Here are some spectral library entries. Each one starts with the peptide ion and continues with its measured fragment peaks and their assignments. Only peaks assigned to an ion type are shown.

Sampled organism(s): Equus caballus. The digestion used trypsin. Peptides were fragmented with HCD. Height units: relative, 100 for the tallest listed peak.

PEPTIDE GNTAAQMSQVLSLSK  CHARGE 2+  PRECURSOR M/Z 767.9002
(155.04 16) b(2)-NH3
(172.07 49) b(2)
(173.09 20) int TA
(173.13 21) int LS-CO
(198.09 16) int NT-H2O
(200.10 22) int AQ
(201.12 22) int LS
(216.10 25) int NT
(234.14 54) y(2)
(255.11 100) b(3)-H2O
(273.12 50) b(3)
(315.17 24) int SQV
(326.15 42) b(4)-H2O
(434.26 66) y(4)
(547.35 54) y(5)
(646.41 29) y(6)
(861.51 58) y(8)
(992.54 49) y(9)
(1120.60 32) y(10)
Confidence in the match: firm, 99%

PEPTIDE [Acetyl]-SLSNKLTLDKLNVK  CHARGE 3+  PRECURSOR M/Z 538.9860
(147.11 100) y(1)
(215.14 21) a(2)
(225.12 83) b(2)-H2O
(246.18 29) y(2)
(312.16 22) b(3)-H2O
(360.22 30) y(3)
(443.26 83) int LSNK
(473.31 22) y(4)
(601.40 43) y(5)
(667.37 34) b(6)-H2O
(685.39 21) b(6)
(686.92 21) y(12) 2+
(716.43 77) y(6)
(829.52 28) y(7)
(930.56 38) y(8)
(1043.64 43) y(9)
Confidence in the match: firm, 99%

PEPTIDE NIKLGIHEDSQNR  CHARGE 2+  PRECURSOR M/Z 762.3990
(175.12 18) y(1)
(200.14 84) a(2)
(228.13 21) b(2)
(308.17 5) int GIH
(443.20 5) y(7) 2+
(469.31 26) b(4)
(504.25 57) y(4)
(528.24 7) y(9) 2+
(584.79 7) y(10) 2+
(619.28 19) y(5)
(648.83 28) y(11) 2+
(748.32 25) y(6)
(753.38 7) parent-H2O 2+
(868.35 5) y(7)-NH3
(885.38 62) y(7)
(998.47 17) y(8)
(1055.49 100) y(9)
(1168.57 57) y(10)
(1296.67 15) y(11)
Confidence in the match: firm, 99%

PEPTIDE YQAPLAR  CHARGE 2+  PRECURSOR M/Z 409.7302
(158.09 12) y(1)-NH3
(175.12 89) y(1)
(228.65 7) y(4) 2+
(282.18 10) int APL
(292.13 36) b(2)
(439.26 11) y(4)-NH3
(456.29 65) y(4)
(527.33 100) y(5)
(638.36 13) y(6)-NH3
(655.39 14) y(6)
Confidence in the match: firm, 98%

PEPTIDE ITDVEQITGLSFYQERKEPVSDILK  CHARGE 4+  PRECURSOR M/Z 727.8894
(147.11 46) y(1)
(159.11 26) int VS-CO
(173.13 36) int LS-CO
(187.11 82) int VS
(187.14 94) y(3) 2+
(197.13 39) b(2)-H2O
(201.12 42) int LS
(215.10 26) int DV
(215.14 60) b(2)
(217.08 42) int TD
(229.12 25) int VE
(240.10 53) int EQ-H2O
(258.11 49) int EQ
(260.20 38) y(2)
(312.15 34) b(3)-H2O
(316.15 32) int TDV
(330.17 34) b(3)
(344.15 22) int DVE
(373.28 26) y(3)
(399.18 26) int PVSD
(445.19 25) int TDVE
(686.34 40) b(6)
(771.46 42) y(7)
(802.93 22) y(13) 2+
(803.43 26) y(13) 2+ 13C
(876.47 29) y(14) 2+
(919.99 84) y(15) 2+
(1055.57 100) y(18) 2+
(1112.10 28) y(19) 2+
Confidence in the match: firm, 99%